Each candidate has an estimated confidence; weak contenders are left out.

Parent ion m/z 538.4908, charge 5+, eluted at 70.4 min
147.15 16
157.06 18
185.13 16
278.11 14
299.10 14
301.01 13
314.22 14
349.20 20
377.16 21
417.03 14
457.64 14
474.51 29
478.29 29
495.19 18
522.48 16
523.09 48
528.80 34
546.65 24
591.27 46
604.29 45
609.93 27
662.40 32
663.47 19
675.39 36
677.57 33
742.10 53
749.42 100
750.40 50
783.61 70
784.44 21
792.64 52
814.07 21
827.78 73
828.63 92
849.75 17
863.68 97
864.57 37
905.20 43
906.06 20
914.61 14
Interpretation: LREEKDRLLAEETAATISAIEAMK 0.99
Mods: none | Calculated mass: 2687.4164 Da | Mass error: +0.5 ppm | Share of listed intensity explained: 62% | Cleavages seen: 13 of 23 | Neutral mass: 2687.418 Da
Ion assignments: 147.15 y1, 278.11 y2, 349.20 y3, 478.29 y4, 495.19 b12+++, 528.80 b13+++, 591.27 y5, 604.29 y12++, 609.93 b16+++, 662.40 y6, 677.57 b11++, 742.10 b12++, 749.42 y7, 750.40 y7 M+1, 783.61 b13-H2O++, 792.64 b13++, 827.78 b14++, 863.68 b15++, 905.20 b16-H2O++

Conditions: Taxonomy: Mus musculus. Experimental condition: strain: TX1072 female embryonic stem cell line or derived clone; material: embryonic stem cell nuclear extract; extract: anti-FLAG immunoprecipitation, on-bead digest. The sample was digested using trypsin. How were the spectra acquired? On Orbitrap Fusion, using HCD. Fragments were measured at unit resolution, so match them within 0.5 m/z.